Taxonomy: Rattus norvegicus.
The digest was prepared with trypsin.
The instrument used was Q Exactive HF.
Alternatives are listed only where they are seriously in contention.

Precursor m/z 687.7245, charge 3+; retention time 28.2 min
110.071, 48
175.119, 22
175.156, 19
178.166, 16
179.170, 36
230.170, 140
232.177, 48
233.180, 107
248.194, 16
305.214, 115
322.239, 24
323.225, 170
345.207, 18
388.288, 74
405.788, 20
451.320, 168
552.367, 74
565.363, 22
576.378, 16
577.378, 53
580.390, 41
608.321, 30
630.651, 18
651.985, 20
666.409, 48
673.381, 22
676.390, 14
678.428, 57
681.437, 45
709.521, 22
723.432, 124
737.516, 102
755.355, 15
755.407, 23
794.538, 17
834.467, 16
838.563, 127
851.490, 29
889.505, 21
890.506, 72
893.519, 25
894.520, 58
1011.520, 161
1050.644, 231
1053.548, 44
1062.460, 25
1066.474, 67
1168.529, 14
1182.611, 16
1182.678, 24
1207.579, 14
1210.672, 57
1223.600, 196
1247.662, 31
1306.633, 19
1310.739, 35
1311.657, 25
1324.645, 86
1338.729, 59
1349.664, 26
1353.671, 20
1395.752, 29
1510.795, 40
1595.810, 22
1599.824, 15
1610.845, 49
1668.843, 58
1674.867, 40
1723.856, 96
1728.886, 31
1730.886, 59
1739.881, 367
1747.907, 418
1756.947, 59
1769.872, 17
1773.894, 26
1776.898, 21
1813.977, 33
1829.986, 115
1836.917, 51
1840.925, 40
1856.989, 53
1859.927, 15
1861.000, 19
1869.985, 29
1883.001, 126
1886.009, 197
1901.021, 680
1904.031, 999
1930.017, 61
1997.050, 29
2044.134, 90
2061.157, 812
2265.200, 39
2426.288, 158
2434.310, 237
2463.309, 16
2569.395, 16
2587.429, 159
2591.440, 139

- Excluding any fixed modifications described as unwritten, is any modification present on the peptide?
  Yes. What should be reported: a TMTpro tag on the N-terminus, a TMTpro tag on K1, carbamidomethylation on C5 and a TMTpro tag on K10.

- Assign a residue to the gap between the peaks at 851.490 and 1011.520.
  Spacing 160.030 -> cysteine (C) with carbamidomethylation, residue mass 160.031.

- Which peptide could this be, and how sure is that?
  1. (+304.21)-K(+304.21)TPDC(+57.02)QGNTK(+304.21) (near certain)

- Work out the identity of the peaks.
  305.214,intact tag
451.320,y1
552.367,y2
666.409,y3
709.521,a1
723.432,y4
737.516,b1
755.407,b8^2
834.467,y5-NH3
838.563,b2
851.490,y5
1011.520,y6
1050.644,b4
1182.678,a5
1210.672,b5
1223.600,y8
1306.633,y9-H2O
1310.739,a6
1324.645,y9
1338.729,b6
1395.752,b7
1610.845,b9
2061.157,precursor

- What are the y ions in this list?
  y1, y2, y3, y4, y5, y6, y8 and y9.